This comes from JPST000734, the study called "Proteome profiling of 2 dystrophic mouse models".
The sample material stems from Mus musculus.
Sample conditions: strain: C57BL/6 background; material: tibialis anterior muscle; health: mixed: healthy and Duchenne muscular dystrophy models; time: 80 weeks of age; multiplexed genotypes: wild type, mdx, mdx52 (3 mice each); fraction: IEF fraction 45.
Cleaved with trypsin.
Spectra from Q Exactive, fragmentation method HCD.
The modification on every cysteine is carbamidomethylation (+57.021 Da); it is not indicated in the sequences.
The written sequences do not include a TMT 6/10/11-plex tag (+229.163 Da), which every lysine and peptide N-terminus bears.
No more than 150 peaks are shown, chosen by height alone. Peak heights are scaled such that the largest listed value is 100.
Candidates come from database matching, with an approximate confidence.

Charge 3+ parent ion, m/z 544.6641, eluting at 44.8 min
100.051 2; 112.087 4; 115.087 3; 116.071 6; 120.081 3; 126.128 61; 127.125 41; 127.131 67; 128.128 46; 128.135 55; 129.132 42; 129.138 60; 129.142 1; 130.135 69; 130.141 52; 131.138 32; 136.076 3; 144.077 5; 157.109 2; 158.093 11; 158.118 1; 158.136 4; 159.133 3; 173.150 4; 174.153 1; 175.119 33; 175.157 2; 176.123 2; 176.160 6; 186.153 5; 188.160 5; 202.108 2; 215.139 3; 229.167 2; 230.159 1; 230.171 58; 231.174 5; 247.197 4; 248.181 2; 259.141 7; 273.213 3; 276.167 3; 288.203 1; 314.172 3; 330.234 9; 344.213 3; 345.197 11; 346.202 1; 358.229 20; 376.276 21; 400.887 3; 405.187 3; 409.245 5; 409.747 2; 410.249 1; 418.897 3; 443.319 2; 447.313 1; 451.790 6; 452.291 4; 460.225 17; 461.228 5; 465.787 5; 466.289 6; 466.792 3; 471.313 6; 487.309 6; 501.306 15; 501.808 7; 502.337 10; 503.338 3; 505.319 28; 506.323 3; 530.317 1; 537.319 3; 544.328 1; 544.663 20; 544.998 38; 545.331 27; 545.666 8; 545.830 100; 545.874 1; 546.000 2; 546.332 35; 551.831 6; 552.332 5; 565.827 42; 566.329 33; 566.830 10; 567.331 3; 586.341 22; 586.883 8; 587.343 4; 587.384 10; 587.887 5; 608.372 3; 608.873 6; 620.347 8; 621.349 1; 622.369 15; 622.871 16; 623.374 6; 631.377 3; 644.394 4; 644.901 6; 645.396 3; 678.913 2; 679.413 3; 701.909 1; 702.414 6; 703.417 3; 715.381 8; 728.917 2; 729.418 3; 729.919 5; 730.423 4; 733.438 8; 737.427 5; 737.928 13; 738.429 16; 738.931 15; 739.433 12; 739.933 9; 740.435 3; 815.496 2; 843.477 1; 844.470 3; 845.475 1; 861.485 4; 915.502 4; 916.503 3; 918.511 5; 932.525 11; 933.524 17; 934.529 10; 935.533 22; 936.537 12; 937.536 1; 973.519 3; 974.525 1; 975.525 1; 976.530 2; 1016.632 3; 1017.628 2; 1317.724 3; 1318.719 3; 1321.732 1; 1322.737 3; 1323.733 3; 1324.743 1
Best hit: DDKLAQ[+0.9840]LITR [99%]
Mods: deamidation on Q6
Formula: C66[13C]8H128N16[15N]2O22
Calculated monoisotopic mass: 1630.9660 Da
Error: +2.8 ppm
Explained intensity: 62%
Cleavages seen: 9 of 9
Observed mass: 1630.970 Da
Explained peaks:
* 175.119 = y1
* 276.167 = y2
* 502.337 = y4
* 631.377 = y5
* 702.414 = y6
* 815.496 = y7
* 586.883 = y8++
* 644.394 = y9++
* 345.197 = b1
* 460.225 = b2
* 409.245 = b3++
* 465.787 = b4++
* 501.306 = b5++
* 565.827 = b6++
* 622.369 = b7++
* 678.913 = b8++
* 157.109 = y1-H2O
* 158.093 = y1-NH3
* 259.141 = y2-NH3
* 544.663 = precursor+++
* 314.172 = int(LAQ[+0.9840])
* 112.087 = immonium R-NH3
* 230.171 = intact tag
* 126.128 = reporter ion
* 127.125 = reporter ion
* 127.131 = reporter ion
* 128.128 = reporter ion
* 128.135 = reporter ion
* 129.132 = reporter ion
* 129.138 = reporter ion
* 129.142 = reporter ion
* 130.135 = reporter ion
* 130.141 = reporter ion
* 131.138 = reporter ion
* 176.123 = y1 isotope
* 231.174 = intact tag isotope
* 346.202 = b1 isotope
* 409.747 = b3++ isotope
* 410.249 = b3++ 2nd isotope
* 461.228 = b2 isotope
* 501.808 = b5++ isotope
* 503.338 = y4 isotope
* 544.998 = precursor+++ isotope
* 545.331 = precursor+++ 2nd isotope
* 545.666 = precursor+++ 3rd isotope
* 566.329 = b6++ isotope
* 566.830 = b6++ 2nd isotope
* 567.331 = b6++ 3rd isotope
* 587.384 = y8++ isotope
* 587.887 = y8++ 2nd isotope
* 622.871 = b7++ isotope
* 623.374 = b7++ 2nd isotope
* 644.901 = y9++ isotope
* 679.413 = b8++ isotope
* 703.417 = y6 isotope